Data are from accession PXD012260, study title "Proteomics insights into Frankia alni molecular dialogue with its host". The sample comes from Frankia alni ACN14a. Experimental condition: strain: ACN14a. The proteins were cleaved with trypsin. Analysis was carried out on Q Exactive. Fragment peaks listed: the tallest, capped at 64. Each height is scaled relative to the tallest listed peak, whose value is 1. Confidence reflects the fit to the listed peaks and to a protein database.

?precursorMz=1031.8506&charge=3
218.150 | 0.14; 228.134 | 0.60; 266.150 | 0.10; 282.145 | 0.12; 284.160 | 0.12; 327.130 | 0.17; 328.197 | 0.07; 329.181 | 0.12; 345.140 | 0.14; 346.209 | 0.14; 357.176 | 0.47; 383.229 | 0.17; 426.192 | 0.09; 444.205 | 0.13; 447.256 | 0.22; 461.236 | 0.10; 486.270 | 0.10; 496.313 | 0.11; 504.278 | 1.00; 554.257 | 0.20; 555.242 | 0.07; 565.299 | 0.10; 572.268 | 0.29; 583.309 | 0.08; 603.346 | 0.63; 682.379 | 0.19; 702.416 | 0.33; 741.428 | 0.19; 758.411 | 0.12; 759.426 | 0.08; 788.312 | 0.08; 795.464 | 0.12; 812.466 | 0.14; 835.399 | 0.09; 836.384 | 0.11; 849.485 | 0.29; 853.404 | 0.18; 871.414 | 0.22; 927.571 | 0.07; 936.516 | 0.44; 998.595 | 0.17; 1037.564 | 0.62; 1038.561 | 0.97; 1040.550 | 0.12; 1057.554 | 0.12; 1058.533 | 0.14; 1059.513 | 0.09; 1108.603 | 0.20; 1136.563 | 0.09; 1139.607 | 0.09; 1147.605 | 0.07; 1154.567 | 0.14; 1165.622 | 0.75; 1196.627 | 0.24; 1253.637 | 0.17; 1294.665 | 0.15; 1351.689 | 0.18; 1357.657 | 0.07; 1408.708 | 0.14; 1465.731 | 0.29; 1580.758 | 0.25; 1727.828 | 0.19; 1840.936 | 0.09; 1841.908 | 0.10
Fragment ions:
  218.15 y2 +AK
  346.21 y3 +Q
  447.26 y4 +T
  504.28 y5 +G
  603.35 y6 +V
  702.42 y7 +V
  849.49 y8 +F
  936.52 y9 +S
  1037.56 y10 +T
  1108.60 y11 +A
  1165.62 y12 +G
  583.31 y12^2+
  1294.67 y13 +E
  1351.69 y14 +G
  1408.71 y15 +G
  1465.73 y16 +G
  1580.76 y17 +D
  1727.83 y18 +F
  228.13 b2 +NI
  357.18 b3 +E
  444.21 b4 +S
  572.27 b5 +Q
  871.41 b8 +PTT
  1154.57 b11 +PSV
  1253.64 b12 +V
  328.20 y3-H2O
  486.27 y5-H2O
  1147.61 y12-H2O
  554.26 b5-H2O
  555.24 b5-NH3
  853.40 b8-H2O
  1136.56 b11-H2O
  329.18 a3
  266.15 int(PSV-H2O)
  284.16 int(PSV)
  327.13 int(ESQ-H2O)
  345.14 int(ESQ)
  383.23 int(PSVV)
  496.31 int(PSVVL)
Match: NIESQPTTPSVVLFDGGGEGATSFVVGTQAK
Est. probability: 0.99
Modified residues: none
Chemical formula: C135H213N35O48
Calculated monoisotopic mass: 3092.5302 Da
Error: -0.1 ppm
Protein's organism: Frankia alni